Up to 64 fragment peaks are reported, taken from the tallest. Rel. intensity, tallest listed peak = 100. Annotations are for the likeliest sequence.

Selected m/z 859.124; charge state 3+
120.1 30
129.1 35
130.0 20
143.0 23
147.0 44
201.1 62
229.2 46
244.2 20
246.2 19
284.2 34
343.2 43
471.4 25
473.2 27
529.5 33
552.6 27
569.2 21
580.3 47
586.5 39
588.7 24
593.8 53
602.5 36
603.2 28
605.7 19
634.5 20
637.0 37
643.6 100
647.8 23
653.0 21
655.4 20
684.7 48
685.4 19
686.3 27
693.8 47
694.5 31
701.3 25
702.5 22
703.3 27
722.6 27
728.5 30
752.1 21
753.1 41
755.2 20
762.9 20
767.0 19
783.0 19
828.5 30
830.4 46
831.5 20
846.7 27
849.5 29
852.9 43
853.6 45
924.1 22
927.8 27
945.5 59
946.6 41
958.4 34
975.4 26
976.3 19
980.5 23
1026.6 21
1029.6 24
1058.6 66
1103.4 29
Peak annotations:
  120.1 F immonium
  129.1 y1-H2O+
  147.0 y1+
  201.1 a2+
  229.2 b2+
  246.2 y2+
  343.2 y3+
  471.4 y4+
  473.2 y8++
  552.6 b11++
  586.5 y5+
  603.2 b12++
  637.0 y11++
  686.3 y12++
  701.3 y6+
  703.3 b14++
  828.5 b8+
  830.4 y7+
  831.5 y7+ isotope
  924.1 y17++
  945.5 y8+
  946.6 y8+ isotope
  975.4 b9+
  976.3 b9+ isotope
  980.5 y18++
  1058.6 y9+
Ranked matches:
  DLSGDKIVFGATVTLLDEDDKPVK: high, 99%
Mods: none | Calculated mass: 2574.3429 Da | Share of listed intensity explained: 44% | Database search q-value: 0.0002 | Precursor neutral mass: 2574.350 Da | Residues the ladder does not order: D1-L2, S3-K6, G10-A11

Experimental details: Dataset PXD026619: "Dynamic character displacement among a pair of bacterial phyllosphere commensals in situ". The study covers Rhizobium sp. Leaf68 and Sphingomonas sp. Leaf257. The proteins underwent trypsin digestion. Note that the data were acquired on Orbitrap Fusion with HCD fragmentation. Fragment tolerance: 0.5 m/z.